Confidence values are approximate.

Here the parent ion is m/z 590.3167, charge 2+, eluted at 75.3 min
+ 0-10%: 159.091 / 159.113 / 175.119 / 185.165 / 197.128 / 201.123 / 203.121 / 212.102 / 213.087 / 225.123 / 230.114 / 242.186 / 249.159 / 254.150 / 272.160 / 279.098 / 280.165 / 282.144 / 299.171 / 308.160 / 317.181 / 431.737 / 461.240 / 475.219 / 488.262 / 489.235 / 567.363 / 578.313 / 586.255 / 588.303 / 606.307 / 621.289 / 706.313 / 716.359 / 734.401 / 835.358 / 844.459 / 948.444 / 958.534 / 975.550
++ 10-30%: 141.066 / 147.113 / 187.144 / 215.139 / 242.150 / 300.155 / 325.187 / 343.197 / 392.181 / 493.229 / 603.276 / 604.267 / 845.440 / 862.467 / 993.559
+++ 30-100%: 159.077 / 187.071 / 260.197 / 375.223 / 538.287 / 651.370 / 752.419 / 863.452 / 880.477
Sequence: GEIQTLYDLK [99%]
Modifications: none
Calculated mass: 1178.6183 Da
Share of listed intensity explained: 80%
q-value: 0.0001
Taxon: Rattus norvegicus
Observed mass: 1178.619 Da
Peak labels: 147.113: y1; 159.077: a2; 187.071: b2; 187.144: internal TL-CO; 197.128: internal TL-H2O; 212.102: internal QT-H2O; 215.139: internal TL; 230.114: internal QT; 242.150: internal IQ; 242.186: y2-H2O; 260.197: y2; 272.160: a3; 279.098: internal YD; 282.144: b3-H2O; 300.155: b3; 317.181: y5-H2O++; 325.187: internal IQT-H2O; 343.197: internal IQT; 375.223: y3; 392.181: internal LYD; 431.737: y7-H2O++; 493.229: internal TLYD; 538.287: y4; 651.370: y5; 734.401: y6-H2O; 752.419: y6; 862.467: y7-H2O; 863.452: y7-NH3; 880.477: y7; 975.550: y8-H2O; 993.559: y8

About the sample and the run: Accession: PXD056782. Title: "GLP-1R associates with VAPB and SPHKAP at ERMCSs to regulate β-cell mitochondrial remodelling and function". Species: Rattus norvegicus. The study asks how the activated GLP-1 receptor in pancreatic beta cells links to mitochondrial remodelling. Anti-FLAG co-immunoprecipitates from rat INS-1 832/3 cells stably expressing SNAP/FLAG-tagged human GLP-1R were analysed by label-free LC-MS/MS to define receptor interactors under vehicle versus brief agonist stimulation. Experimental condition: material: beta cell line (insulinoma cells); extract: anti-FLAG co-immunoprecipitate, on-bead tryptic digest. The proteins underwent trypsin digestion. Acquisition: HCD on Q Exactive.